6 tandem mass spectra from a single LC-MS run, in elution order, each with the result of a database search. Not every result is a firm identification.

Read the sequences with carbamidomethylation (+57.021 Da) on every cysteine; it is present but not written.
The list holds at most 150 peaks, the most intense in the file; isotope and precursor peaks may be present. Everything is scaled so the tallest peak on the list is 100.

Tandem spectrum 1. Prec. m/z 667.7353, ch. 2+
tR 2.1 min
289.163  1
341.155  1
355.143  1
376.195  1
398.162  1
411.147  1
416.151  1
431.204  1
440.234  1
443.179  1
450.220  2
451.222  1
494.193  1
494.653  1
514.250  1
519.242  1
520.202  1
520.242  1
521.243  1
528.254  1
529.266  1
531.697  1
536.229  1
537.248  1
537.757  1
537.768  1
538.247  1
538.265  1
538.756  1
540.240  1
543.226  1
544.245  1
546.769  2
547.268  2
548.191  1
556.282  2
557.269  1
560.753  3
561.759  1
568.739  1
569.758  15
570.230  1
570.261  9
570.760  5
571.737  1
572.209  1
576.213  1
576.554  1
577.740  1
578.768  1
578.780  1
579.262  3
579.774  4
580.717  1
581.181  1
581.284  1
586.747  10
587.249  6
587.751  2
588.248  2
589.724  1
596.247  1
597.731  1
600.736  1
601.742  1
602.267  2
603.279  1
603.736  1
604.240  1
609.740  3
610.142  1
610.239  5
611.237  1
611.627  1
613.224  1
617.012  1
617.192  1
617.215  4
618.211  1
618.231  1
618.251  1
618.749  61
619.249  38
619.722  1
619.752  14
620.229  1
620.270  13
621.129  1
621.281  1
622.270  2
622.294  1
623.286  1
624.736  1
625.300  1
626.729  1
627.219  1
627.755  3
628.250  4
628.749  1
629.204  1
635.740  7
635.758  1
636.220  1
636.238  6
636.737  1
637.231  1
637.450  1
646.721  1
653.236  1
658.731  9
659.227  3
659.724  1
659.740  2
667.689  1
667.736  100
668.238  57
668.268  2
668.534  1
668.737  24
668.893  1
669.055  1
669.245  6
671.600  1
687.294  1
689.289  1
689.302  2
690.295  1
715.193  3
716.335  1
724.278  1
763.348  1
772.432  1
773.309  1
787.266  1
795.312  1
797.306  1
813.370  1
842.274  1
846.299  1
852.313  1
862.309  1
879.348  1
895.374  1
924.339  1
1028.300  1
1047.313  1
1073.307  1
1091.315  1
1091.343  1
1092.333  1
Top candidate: S[Phospho]RSHS[Phospho]PM[Oxidation]SNR, 0.60; alternatively SRS[Phospho]HS[Phospho]PM[Oxidation]SNR, 0.40
The fragments leave the site open.
Protein match: Transformer-2 protein homolog alpha (TRA2A, Q13595)
Neutral mass: 1333.456 Da
Peak annotations (best match): 289.163 = y2, 376.195 = y3, 411.147 = b3, 450.220 = b4-H3PO4, 451.222 = b4-H3PO4 isotope, 520.202 = a4, 531.697 = b9-H3PO4 2+, 548.191 = b4, 556.282 = y5-CH4SO, 602.267 = y5-H2O, 617.215 = b5-H3PO4, 618.749 = prec-H3PO4 2+, 619.249 = prec-H3PO4 2+ isotope, 619.752 = prec-H3PO4 2+ 2nd isotope, 620.270 = y5, 635.740 = prec-CH4SO 2+, 636.238 = prec-CH4SO 2+ isotope, 636.737 = prec-CH4SO 2+ 2nd isotope, 658.731 = prec-H2O 2+, 659.227 = prec-H2O 2+ isotope, 659.724 = prec-H2O 2+ 2nd isotope, 667.736 = prec 2+, 668.238 = prec 2+ isotope, 668.737 = prec 2+ 2nd isotope, 689.302 = y6-H3PO4, 715.193 = b5, 787.266 = y6, 924.339 = y7, 1028.300 = b8-H2O

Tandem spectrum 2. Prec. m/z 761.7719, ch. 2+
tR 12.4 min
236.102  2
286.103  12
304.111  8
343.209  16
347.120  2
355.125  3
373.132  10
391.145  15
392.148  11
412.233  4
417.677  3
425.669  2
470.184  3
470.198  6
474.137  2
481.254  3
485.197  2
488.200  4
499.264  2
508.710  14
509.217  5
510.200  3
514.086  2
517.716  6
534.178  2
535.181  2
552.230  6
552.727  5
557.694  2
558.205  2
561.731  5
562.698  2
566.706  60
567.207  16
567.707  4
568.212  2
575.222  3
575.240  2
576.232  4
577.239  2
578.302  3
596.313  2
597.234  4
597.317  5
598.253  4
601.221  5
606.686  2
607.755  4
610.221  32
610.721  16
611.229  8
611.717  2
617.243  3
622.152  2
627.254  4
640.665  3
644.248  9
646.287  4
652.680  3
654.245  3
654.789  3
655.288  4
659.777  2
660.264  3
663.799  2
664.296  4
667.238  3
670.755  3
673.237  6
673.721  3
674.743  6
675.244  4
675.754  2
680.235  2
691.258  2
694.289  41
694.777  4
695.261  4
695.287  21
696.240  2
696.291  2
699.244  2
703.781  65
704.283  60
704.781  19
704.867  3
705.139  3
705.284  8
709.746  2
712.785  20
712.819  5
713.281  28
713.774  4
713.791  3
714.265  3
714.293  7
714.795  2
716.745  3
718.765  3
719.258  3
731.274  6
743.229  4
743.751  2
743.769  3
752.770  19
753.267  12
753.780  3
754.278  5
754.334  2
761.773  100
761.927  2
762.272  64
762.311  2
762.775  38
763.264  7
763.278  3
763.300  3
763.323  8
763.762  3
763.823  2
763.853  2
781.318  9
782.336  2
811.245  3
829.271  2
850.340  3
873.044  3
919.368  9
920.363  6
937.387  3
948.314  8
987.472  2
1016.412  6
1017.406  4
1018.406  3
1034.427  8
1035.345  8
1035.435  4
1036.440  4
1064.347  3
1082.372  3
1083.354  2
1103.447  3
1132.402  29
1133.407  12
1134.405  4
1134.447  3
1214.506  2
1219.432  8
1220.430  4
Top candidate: SSESPSS[Phospho]SPSS[Phospho]PAR, 0.85; alternatively SSESPSSS[Phospho]PSS[Phospho]PAR, 0.05
The fragments leave the site open.
Precursor error: -6.1 ppm
Intensity explained: 60%
Backbone bonds with an ion: 10 of 13
Protein match: Protein DOP1B (DOP1B, Q9Y3R5)
Neutral mass: 1521.529 Da
Peak annotations (best match): 286.103 = b3-H2O, 304.111 = b3, 343.209 = y3, 373.132 = b4-H2O, 391.145 = b4, 412.233 = y4-H3PO4, 425.669 = y8-H3PO4 2+, 470.184 = b5-H2O, 488.200 = b5, 499.264 = y5-H3PO4, 510.200 = y4, 517.716 = y10-H3PO4 2+, 557.694 = y10-H2O 2+, 566.706 = y10 2+, 567.207 = y10 2+ isotope, 567.707 = y10 2+ 2nd isotope, 568.212 = y10 2+ 3rd isotope, 575.222 = b6, 596.313 = y6-H3PO4, 597.234 = y5, 601.221 = y11-H2O 2+, 610.221 = y11 2+, 610.721 = y11 2+ isotope, 644.248 = b7-H3PO4, 674.743 = y12 2+, 675.244 = y12 2+ isotope, 694.289 = y6, 695.287 = y6 isotope, 696.291 = y6 2nd isotope, 709.746 = y13-NH3 2+, 712.785 = prec-H3PO4 2+, 713.281 = prec-H3PO4 2+ isotope, 731.274 = b8-H3PO4, 752.770 = prec-H2O 2+, 753.267 = prec-H2O 2+ isotope, 761.773 = prec 2+, 762.272 = prec 2+ isotope, 762.775 = prec 2+ 2nd isotope, 763.278 = prec 2+ 3rd isotope, 781.318 = y7, 811.245 = b8-H2O, 829.271 = b8, 850.340 = y8-H3PO4, 937.387 = y9-H3PO4, 948.314 = y8, 1034.427 = y10-H3PO4, 1035.345 = y9, 1035.435 = y10-H3PO4 isotope, 1036.440 = y10-H3PO4 2nd isotope, 1082.372 = b11-H3PO4, 1132.402 = y10, 1133.407 = y10 isotope, 1134.405 = y10 2nd isotope, 1219.432 = y11, 1220.430 = y11 isotope

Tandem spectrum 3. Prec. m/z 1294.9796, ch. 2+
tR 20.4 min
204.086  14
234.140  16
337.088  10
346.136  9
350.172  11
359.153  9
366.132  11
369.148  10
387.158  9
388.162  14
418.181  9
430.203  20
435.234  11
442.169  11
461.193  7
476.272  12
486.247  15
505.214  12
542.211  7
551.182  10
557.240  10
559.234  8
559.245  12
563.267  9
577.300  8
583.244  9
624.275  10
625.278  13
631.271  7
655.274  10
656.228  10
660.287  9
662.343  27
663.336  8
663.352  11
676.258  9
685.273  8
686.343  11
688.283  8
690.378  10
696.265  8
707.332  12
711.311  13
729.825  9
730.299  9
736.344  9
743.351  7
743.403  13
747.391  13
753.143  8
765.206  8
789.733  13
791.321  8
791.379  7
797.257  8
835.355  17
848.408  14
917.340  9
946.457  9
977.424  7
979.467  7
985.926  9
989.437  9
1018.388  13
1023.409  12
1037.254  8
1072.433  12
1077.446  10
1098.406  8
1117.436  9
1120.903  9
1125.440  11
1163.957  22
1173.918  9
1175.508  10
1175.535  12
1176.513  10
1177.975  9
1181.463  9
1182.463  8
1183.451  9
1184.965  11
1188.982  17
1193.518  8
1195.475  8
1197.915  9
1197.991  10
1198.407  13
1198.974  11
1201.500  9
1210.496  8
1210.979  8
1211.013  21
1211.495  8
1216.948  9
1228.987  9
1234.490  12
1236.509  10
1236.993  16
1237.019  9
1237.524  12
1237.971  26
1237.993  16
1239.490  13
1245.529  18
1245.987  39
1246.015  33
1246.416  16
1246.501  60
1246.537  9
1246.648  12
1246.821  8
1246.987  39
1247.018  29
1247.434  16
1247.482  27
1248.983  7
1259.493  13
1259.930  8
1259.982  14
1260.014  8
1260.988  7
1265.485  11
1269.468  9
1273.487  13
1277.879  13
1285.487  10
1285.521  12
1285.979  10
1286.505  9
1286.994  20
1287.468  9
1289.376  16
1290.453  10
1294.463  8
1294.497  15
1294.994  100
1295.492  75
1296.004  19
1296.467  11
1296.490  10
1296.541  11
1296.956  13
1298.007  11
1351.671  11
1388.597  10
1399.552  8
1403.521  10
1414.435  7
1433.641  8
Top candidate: NQSGATTSS[Phospho]GDTES[Phospho]EEGEGETTVR, 0.35; alternatively NQSGATTSSGDT[Phospho]ES[Phospho]EEGEGETTVR, 0.25; alternatively NQSGATTS[Phospho]SGDTES[Phospho]EEGEGETTVR, 0.20
The fragments leave the site open.
Protein match: Solute carrier family 45 member 4 (SLC45A4, Q5BKX6)
Neutral mass: 2587.945 Da
Peak annotations (best match): 369.148 = b4-H2O, 387.158 = b4, 476.272 = y4, 542.211 = b6-NH3, 559.245 = b6, 660.287 = b7, 662.343 = y6, 663.352 = y6 isotope, 730.299 = b8-NH3, 791.379 = y7, 848.408 = y8, 1173.918 = y22 2+, 1175.508 = y11-H3PO4, 1176.513 = y11-H3PO4 isotope, 1188.982 = y23-H3PO4 2+, 1237.971 = y23 2+, 1245.987 = prec-H3PO4 2+, 1273.487 = y11

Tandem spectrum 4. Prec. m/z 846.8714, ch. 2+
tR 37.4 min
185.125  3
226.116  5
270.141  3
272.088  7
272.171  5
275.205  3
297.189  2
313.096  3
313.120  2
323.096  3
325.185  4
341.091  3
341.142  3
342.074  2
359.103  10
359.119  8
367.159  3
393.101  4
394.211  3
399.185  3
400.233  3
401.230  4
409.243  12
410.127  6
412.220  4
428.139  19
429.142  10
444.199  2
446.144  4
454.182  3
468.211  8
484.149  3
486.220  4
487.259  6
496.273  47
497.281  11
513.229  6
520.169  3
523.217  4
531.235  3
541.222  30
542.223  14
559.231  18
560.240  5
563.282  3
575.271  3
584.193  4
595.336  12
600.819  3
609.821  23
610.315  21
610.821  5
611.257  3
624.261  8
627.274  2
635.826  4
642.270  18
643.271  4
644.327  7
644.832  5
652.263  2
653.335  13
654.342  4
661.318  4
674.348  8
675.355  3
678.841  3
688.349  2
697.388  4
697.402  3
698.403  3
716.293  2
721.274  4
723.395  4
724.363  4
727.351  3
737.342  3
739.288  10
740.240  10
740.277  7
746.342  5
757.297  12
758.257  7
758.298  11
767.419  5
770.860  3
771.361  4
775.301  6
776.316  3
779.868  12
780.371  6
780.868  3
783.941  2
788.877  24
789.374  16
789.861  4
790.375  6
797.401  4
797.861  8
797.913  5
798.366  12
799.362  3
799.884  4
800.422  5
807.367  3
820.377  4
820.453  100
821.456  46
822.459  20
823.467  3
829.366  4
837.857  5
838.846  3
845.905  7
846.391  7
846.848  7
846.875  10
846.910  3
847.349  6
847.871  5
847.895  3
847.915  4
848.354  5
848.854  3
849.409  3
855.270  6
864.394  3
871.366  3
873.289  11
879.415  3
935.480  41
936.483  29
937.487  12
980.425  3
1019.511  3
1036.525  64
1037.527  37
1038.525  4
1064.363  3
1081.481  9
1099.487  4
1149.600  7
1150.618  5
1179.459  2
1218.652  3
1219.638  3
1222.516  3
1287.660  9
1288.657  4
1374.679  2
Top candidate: DSSSS[Phospho]LTDPQVSYVK, 0.75; alternatively DSSS[Phospho]SLTDPQVSYVK, 0.20
The fragments leave the site open.
Protein match: FERM, ARHGEF and pleckstrin domain-containing protein 2 (FARP2, O94887)
Neutral mass: 1691.728 Da
Peak annotations (best match): 226.116 = int PQ, 272.088 = b3-H2O, 325.185 = int PQV, 341.142 = int DPQ, 359.119 = b4-H2O, 409.243 = y3, 446.144 = b5-H3PO4, 496.273 = y4, 497.281 = y4 isotope, 559.231 = b6-H3PO4, 560.240 = b6-H3PO4 isotope, 595.336 = y5, 609.821 = y11-H3PO4 2+, 653.335 = y12-H3PO4 2+, 674.348 = int PQVSYV, 675.355 = int PQVSYV isotope, 723.395 = y6, 740.240 = b7-H2O, 758.257 = b7, 775.301 = b8-H3PO4, 820.453 = y7, 821.456 = y7 isotope, 822.459 = y7 2nd isotope, 823.467 = y7 3rd isotope, 837.857 = prec-H2O 2+, 855.270 = b8-H2O, 873.289 = b8, 935.480 = y8, 936.483 = y8 isotope, 937.487 = y8 2nd isotope, 1019.511 = y9-NH3, 1036.525 = y9, 1037.527 = y9 isotope, 1038.525 = y9 2nd isotope, 1099.487 = b11-H3PO4, 1149.600 = y10, 1179.459 = b11-H2O

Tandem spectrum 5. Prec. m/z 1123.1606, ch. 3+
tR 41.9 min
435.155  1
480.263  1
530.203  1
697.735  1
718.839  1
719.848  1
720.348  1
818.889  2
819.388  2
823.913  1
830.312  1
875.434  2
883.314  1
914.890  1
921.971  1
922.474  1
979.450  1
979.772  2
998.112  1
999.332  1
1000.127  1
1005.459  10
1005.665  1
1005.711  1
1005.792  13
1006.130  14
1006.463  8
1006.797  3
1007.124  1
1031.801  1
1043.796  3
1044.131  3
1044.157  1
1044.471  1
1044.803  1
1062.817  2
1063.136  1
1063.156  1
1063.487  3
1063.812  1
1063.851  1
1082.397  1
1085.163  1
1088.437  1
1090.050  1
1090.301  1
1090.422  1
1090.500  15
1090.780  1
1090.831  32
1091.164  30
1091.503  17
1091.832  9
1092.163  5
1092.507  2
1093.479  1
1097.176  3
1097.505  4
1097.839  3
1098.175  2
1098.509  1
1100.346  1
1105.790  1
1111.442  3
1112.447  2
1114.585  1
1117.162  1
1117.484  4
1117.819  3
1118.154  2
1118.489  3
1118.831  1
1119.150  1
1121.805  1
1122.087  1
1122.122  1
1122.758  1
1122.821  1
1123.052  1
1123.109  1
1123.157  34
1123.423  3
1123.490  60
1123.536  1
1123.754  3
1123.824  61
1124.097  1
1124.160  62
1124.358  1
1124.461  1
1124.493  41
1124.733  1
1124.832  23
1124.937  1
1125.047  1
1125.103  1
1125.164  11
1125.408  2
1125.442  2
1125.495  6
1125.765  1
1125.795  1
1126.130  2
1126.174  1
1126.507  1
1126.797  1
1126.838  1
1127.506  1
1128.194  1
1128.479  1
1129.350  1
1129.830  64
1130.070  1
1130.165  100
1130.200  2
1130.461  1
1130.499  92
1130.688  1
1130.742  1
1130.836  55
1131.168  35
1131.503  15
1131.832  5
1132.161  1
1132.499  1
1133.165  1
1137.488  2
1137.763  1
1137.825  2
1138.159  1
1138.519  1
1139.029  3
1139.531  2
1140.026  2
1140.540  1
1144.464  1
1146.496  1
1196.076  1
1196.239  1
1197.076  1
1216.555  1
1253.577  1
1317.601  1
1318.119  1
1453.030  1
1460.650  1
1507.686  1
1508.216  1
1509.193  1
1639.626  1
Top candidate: T[Phospho]PPGPPPPDDDEDDPVPLPVSGDKEEDAPHR, 0.60
Neutral mass: 3366.460 Da
Peak annotations: 480.263 = y4, 530.203 = b5, 718.839 = y13 2+, 823.913 = y15 2+, 921.971 = y17 2+, 922.474 = y17 2+ isotope, 1062.817 = y30 3+, 1063.156 = y30 3+ isotope, 1063.487 = y30 3+ 2nd isotope, 1063.812 = y30 3+ 3rd isotope, 1090.500 = prec-H3PO4 3+, 1090.831 = prec-H3PO4 3+ isotope, 1091.164 = prec-H3PO4 3+ 2nd isotope, 1091.503 = prec-H3PO4 3+ 3rd isotope, 1117.162 = prec-H2O 3+, 1117.484 = prec-NH3 3+, 1117.819 = prec-NH3 3+ isotope, 1118.154 = prec-NH3 3+ 2nd isotope, 1118.489 = prec-NH3 3+ 3rd isotope, 1123.157 = prec 3+, 1123.490 = prec 3+ isotope, 1123.824 = prec 3+ 2nd isotope, 1124.160 = prec 3+ 3rd isotope, 1216.555 = y22 2+

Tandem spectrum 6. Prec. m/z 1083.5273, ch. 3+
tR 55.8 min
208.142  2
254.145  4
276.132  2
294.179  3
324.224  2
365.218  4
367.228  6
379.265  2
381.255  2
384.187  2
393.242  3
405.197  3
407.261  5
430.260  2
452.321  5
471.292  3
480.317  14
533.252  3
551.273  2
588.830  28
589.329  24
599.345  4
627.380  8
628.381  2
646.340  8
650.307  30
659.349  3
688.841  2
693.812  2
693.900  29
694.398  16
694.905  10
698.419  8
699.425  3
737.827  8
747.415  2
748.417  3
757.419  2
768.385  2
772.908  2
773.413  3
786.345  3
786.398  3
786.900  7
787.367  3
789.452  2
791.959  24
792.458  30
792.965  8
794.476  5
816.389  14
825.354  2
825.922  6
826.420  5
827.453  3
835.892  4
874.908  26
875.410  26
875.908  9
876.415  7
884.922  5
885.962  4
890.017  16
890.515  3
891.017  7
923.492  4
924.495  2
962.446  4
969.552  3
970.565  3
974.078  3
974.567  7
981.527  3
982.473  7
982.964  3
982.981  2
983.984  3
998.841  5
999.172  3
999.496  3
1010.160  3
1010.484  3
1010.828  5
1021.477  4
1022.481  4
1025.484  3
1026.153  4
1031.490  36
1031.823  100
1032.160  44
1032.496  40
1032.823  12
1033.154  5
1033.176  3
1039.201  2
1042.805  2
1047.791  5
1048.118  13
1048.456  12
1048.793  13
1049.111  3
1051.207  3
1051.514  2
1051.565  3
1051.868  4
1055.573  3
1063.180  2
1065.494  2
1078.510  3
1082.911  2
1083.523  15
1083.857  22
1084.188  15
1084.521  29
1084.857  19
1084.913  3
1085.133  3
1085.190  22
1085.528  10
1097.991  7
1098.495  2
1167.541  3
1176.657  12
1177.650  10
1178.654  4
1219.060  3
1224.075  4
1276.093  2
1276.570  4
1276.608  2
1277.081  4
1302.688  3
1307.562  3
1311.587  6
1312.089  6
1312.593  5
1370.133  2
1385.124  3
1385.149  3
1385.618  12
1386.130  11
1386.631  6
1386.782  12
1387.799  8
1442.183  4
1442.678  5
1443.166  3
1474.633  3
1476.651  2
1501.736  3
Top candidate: GVPIIFADELDDSKPPPSSS[Phospho]M[Oxidation]PLILQEEK, 0.50; alternatively GVPIIFADELDDSKPPPSS[Phospho]SM[Oxidation]PLILQEEK, 0.25; alternatively GVPIIFADELDDSKPPPS[Phospho]SSM[Oxidation]PLILQEEK, 0.15
The fragments leave the site open.
Protein match: Dystroglycan 1 (DAG1, Q14118)
Neutral mass: 3247.560 Da
Peak annotations (best match): 254.145 = b3, 324.224 = int PII, 367.228 = b4, 405.197 = y3, 452.321 = a5, 471.292 = int PIIF, 480.317 = b5, 533.252 = y4, 627.380 = b6, 628.381 = b6 isotope, 646.340 = y5, 698.419 = b7, 699.425 = b7 isotope, 825.922 = y15-H3PO4 2+, 826.420 = y15-H3PO4 2+ isotope, 874.908 = y15 2+, 875.410 = y15 2+ isotope, 875.908 = y15 2+ 2nd isotope, 876.415 = y15 2+ 3rd isotope, 969.552 = y8, 982.473 = y17 2+, 982.981 = y17 2+ isotope, 1031.490 = y18-NH3 2+, 1055.573 = b10, 1083.523 = prec 3+, 1083.857 = prec 3+ isotope, 1084.188 = prec 3+ 2nd isotope, 1084.521 = prec 3+ 3rd isotope, 1276.093 = y22 2+, 1311.587 = y23 2+, 1312.089 = y23 2+ isotope, 1312.593 = y23 2+ 2nd isotope, 1385.124 = y24 2+

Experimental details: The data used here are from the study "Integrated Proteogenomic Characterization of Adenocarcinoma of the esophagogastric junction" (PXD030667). Sample source (organism): Homo sapiens. Protease for the digest: trypsin. Instrument of acquisition: autoflex.